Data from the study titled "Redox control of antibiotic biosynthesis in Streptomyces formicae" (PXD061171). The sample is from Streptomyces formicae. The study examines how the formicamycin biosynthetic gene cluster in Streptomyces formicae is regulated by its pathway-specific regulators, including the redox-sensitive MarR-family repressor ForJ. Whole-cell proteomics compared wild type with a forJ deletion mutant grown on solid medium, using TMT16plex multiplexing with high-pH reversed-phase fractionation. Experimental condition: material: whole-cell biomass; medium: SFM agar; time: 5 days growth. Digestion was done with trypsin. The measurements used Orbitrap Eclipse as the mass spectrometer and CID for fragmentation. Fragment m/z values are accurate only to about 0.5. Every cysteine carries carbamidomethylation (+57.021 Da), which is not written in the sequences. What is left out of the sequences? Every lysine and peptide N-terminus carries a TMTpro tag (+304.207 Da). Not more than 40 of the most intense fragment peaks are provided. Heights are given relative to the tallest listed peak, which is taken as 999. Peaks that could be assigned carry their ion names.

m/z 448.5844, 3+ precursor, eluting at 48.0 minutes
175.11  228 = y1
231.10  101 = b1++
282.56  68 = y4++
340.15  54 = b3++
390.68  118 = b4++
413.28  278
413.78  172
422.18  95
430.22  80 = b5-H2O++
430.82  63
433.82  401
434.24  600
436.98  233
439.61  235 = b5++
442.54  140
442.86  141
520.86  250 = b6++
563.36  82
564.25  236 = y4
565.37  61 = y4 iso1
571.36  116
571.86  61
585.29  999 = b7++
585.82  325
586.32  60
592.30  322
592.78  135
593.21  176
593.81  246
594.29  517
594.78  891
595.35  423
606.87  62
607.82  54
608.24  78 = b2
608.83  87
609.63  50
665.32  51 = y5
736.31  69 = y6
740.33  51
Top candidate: RFATPYER (0.99)
PTMs: only the fixed ones
Molecular formula: C55[13C]7H95N15[15N]2O16
Mass error: -0.3 ppm
Share of listed intensity explained: 31%
Protein match: Uncharacterized protein (KY5_4213, A0A291QBZ8)
Position in protein: 216-223
Organism: Streptomyces formicae
Observed mass: 1342.731 Da
Order not fixed by the main ion series: none